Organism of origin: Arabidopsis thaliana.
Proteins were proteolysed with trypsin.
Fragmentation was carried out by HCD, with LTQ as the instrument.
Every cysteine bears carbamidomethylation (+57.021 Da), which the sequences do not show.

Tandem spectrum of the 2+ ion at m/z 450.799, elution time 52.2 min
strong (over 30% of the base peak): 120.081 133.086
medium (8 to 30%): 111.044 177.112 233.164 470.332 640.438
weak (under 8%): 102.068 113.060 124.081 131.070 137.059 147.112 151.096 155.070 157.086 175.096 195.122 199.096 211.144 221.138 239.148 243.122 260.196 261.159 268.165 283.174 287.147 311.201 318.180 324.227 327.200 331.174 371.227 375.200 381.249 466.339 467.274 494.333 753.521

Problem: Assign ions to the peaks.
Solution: 147.112 -> y1 +K | 260.196 -> y2 +L | 470.332 -> y4 +PL | 640.438 -> y6 +GL | 753.521 -> y7 +L | 261.159 -> b2 +FL | 318.180 -> b3 +G | 233.164 -> a2 | 268.165 -> int. GLP | 324.227 -> int. LPL | 381.249 -> int. LGLP | 120.081 -> F immonium

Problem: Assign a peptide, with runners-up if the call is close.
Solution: FLGLPLLK, 99%

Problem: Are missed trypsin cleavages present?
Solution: None present.

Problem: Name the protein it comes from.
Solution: Endochitinase At2g43610 (At2g43610, O22842), residues 198 to 205 (other genes whose proteins hold it: 3).

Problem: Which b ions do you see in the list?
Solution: b2 and b3.

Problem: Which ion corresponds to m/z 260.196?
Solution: The ion y2 gives the peak at m/z 260.196; it corresponds to the last 2 residues (LK), charge 1+.